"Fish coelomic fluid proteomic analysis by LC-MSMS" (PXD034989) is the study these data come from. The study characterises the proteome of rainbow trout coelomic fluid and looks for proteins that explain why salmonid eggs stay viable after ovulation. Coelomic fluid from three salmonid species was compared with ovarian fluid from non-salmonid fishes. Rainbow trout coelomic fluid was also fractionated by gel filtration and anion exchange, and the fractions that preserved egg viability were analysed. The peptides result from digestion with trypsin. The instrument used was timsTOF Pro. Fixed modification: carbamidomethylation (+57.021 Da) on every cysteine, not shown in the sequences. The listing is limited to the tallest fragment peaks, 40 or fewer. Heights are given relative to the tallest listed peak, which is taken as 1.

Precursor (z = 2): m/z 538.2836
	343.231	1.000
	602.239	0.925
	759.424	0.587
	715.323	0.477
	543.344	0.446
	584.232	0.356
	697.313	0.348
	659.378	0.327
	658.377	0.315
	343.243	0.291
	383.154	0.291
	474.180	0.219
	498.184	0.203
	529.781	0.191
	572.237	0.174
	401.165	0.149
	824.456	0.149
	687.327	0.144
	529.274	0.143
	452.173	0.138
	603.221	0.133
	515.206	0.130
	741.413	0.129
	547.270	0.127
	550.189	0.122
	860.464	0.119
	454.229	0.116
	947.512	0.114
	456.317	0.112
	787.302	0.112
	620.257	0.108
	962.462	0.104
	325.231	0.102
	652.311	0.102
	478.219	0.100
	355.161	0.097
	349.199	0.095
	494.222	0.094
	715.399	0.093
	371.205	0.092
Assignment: QSTTDSIPVK (99%)
Mass error: -2.8 ppm
Matched intensity: 57%
Bonds covered: 7 of 9
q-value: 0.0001
Observed mass: 1074.553 Da
Ions assigned:
	343.231	1.000 (y_3)
	602.239	0.925 (b_6-H2O)
	759.424	0.587 (y_7)
	715.323	0.477 (b_7-H2O)
	543.344	0.446 (y_5)
	584.232	0.356 (unassigned)
	697.313	0.348 (unassigned)
	659.378	0.327 (unassigned)
	658.377	0.315 (y_6)
	343.243	0.291 (unassigned)
	383.154	0.291 (unassigned)
	474.180	0.219 (unassigned)
	498.184	0.203 (unassigned)
	529.781	0.191 (precursor-NH3++)
	572.237	0.174 (unassigned)
	401.165	0.149 (b_4-NH3)
	824.456	0.149 (unassigned)
	687.327	0.144 (unassigned)
	529.274	0.143 (precursor-H2O++)
	452.173	0.138 (unassigned)
	603.221	0.133 (b_6-NH3)
	515.206	0.130 (b_5-H2O)
	741.413	0.129 (y_7-H2O)
	547.270	0.127 (unassigned)
	550.189	0.122 (unassigned)
	860.464	0.119 (y_8)
	454.229	0.116 (unassigned)
	947.512	0.114 (y_9)
	456.317	0.112 (y_4)
	787.302	0.112 (unassigned)
	620.257	0.108 (b_6)
	962.462	0.104 (unassigned)
	325.231	0.102 (unassigned)
	652.311	0.102 (unassigned)
	478.219	0.100 (unassigned)
	355.161	0.097 (unassigned)
	349.199	0.095 (unassigned)
	494.222	0.094 (unassigned)
	715.399	0.093 (unassigned)
	371.205	0.092 (y_7-H2O++)